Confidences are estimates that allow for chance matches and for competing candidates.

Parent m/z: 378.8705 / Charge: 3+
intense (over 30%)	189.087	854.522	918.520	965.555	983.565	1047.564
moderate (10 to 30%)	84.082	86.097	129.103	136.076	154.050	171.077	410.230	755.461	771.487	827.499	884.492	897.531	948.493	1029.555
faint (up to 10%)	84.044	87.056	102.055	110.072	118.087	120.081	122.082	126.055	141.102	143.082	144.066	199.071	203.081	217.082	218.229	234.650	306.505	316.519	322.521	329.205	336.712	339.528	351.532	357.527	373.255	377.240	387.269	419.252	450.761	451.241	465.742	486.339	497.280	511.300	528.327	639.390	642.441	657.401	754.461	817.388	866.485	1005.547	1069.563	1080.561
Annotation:
y8-CH4SO: 983.565
y7-CH4SO: 854.522
y7: 918.520
y8: 1047.564
a2: 189.087
y8-H2O: 1029.555
y6: 771.487
imm L/I: 86.097
y5: 642.441
b2: 217.082
y1: 118.087
imm E-H2O: 84.044
imm E: 102.055
y4: 486.339
y6-NH3: 754.461
y6-H2O++: 377.240
y3: 387.269
y7-H2O++: 450.761
b2-H2O: 199.071
Putative IDs:
#1 SEM[+15.9949]ERVRLV - near certain, 99%
Monoisotopic mass: 1133.5863 Da
Matched intensity: 60%
Bond coverage: 7 of 8
Species: Homo sapiens
Observed mass: 1133.590 Da
Residues whose order the peaks leave open: R7-L8

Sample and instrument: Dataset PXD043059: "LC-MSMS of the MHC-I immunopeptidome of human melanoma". The sample under study is from Homo sapiens. No protease step here; the peptides were measured undigested. The instrument was orbitrap.